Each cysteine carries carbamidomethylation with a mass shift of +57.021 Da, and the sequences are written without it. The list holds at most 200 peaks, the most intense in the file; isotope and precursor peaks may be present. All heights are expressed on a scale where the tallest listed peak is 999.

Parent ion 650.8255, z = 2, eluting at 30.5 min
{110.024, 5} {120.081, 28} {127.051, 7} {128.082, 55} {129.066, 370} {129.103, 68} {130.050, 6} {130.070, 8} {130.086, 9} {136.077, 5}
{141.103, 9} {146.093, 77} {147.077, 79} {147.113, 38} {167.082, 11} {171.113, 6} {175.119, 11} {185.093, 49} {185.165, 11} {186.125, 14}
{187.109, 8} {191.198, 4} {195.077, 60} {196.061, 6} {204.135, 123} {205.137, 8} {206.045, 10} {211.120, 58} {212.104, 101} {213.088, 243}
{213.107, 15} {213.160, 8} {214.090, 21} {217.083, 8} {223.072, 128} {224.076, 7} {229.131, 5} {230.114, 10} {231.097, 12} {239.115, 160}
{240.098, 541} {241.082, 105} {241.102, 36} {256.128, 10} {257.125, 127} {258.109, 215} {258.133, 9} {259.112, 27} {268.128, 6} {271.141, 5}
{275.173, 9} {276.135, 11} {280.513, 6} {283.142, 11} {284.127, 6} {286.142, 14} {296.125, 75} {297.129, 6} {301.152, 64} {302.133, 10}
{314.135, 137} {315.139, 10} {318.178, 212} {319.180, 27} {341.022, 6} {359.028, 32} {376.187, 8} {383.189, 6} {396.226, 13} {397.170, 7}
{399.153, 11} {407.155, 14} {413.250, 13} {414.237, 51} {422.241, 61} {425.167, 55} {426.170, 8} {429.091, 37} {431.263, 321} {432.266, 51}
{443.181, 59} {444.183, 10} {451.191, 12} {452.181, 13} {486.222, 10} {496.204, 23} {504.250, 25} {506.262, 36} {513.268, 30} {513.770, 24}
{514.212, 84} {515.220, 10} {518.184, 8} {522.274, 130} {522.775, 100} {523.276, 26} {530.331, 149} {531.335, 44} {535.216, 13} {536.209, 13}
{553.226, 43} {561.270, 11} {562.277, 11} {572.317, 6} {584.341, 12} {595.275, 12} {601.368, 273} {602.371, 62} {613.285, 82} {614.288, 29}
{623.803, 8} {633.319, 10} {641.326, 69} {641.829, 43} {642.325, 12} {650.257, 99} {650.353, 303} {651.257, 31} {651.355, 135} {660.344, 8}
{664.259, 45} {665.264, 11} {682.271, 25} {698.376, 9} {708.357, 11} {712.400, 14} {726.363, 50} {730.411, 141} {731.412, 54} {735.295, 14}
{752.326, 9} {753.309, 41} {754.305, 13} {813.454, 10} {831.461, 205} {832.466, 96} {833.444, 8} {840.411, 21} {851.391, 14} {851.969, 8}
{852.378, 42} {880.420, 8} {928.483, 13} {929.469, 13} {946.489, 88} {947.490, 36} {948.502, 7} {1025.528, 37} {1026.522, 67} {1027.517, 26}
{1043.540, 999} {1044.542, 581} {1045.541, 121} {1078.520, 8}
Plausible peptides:
- Q[Deamidated]QPDTEAVLNGK, probability 0.90
- QQ[Deamidated]PDTEAVLNGK, probability 0.05
These differ only in where the modification sits.
Mods: deamidation on Q1 | Error: +4.4 ppm | Intensity explained: 68% | Bond coverage: 10 of 11 | Neutral mass: 1299.636 Da | Order taken from the database: Q1-Q2
Explained peaks (best match): 129.10 -> y1-H2O, 130.09 -> y1-NH3, 147.11 -> y1, 171.11 -> internal-AV, 185.09 -> internal-PD-CO, 185.17 -> internal-VL-CO, 186.13 -> y2-H2O, 187.11 -> y2-NH3, 204.14 -> y2, 205.14 -> y2 isotope, 213.09 -> internal-PD, 213.16 -> internal-VL, 214.09 -> internal-PD isotope, 217.08 -> internal-DT, 230.11 -> a2, 231.10 -> internal-TE, 240.10 -> b2-H2O, 241.08 -> b2-NH3, 241.10 -> b2-H2O isotope, 258.11 -> b2, 259.11 -> b2 isotope, 284.13 -> internal-TEA-H2O, 296.13 -> internal-PDT-H2O, 297.13 -> internal-PDT-H2O isotope, 301.15 -> y3-NH3, 302.13 -> internal-TEA, 314.14 -> internal-PDT, 315.14 -> internal-PDT isotope, 318.18 -> y3, 319.18 -> y3 isotope, 413.25 -> y4-H2O, 414.24 -> y4-NH3, 431.26 -> y4, 432.27 -> y4 isotope, 443.18 -> internal-PDTE, 444.18 -> internal-PDTE isotope, 452.18 -> b4-H2O, 513.27 -> y10-H2O++, 513.77 -> y10-H2O++ isotope, 522.27 -> y10++, 522.78 -> y10++ isotope, 523.28 -> y10++ 2nd isotope, 530.33 -> y5, 531.34 -> y5 isotope, 553.23 -> b5-H2O, 584.34 -> y6-NH3, 601.37 -> y6, 602.37 -> y6 isotope, 613.29 -> internal-PDTEAV, 614.29 -> internal-PDTEAV isotope, 682.27 -> b6-H2O, 712.40 -> y7-H2O, 730.41 -> y7, 731.41 -> y7 isotope, 753.31 -> b7-H2O, 813.45 -> y8-H2O, 831.46 -> y8, 832.47 -> y8 isotope, 852.38 -> b8-H2O, 928.48 -> y9-H2O, 929.47 -> y9-NH3, 946.49 -> y9, 947.49 -> y9 isotope, 1025.53 -> y10-H2O, 1026.52 -> y10-NH3, 1027.52 -> y10-NH3 isotope, 1043.54 -> y10, 1044.54 -> y10 isotope, 1045.54 -> y10 2nd isotope

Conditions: Source organism: Homo sapiens. Digestion was done with trypsin. The experiment used HCD for fragmentation.